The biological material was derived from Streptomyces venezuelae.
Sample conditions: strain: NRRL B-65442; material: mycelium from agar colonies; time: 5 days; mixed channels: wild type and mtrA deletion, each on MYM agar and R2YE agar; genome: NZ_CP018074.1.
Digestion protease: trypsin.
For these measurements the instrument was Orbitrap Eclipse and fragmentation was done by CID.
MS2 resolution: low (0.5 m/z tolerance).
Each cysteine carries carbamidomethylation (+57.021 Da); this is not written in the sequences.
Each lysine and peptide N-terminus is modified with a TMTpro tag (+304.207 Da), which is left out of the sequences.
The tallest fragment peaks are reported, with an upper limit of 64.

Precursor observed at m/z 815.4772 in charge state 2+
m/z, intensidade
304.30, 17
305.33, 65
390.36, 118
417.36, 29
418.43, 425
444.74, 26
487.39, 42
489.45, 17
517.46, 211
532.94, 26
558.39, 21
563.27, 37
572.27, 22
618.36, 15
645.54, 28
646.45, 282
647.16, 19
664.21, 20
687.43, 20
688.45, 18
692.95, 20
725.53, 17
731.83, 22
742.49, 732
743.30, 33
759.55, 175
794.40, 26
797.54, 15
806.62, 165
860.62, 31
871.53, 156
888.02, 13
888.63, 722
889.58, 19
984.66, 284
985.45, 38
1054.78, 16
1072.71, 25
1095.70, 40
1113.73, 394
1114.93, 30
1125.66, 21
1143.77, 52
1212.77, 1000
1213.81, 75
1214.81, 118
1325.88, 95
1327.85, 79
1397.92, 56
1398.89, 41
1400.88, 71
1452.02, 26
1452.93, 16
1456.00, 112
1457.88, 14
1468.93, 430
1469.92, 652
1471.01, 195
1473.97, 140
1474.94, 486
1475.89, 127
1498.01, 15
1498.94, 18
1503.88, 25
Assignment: IVELEPSAAIQR
Estimated probability: 99%
Mods: only the fixed ones; Chemical formula: C66[13C]7H125N17[15N]2O22; Error: -1.4 ppm; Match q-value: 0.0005; Measured neutral mass: 1628.940 Da
Fragment matches: 1212.77 y(11); 742.49 y(7); 888.63 b(5); 418.43 b(1); 1113.73 y(10); 984.66 y(9); 646.45 b(3); 517.46 b(2); 759.55 b(4); 806.62 precursor-18^2; 871.53 y(8); 390.36 a(1); 1214.81 b(9); 1456.00 b(11); 1327.85 b(10); 1213.81 y(11)+i; 1143.77 b(8); 487.39 y(4); 1095.70 y(10)-18; 743.30 y(7)+i; 860.62 a(5); 1114.93 y(10)+i; 645.54 y(6); 1072.71 b(7); 558.39 y(5); 1125.66 b(8)-18; 889.58 b(5)+i; 489.45 a(2); 725.53 y(7)-17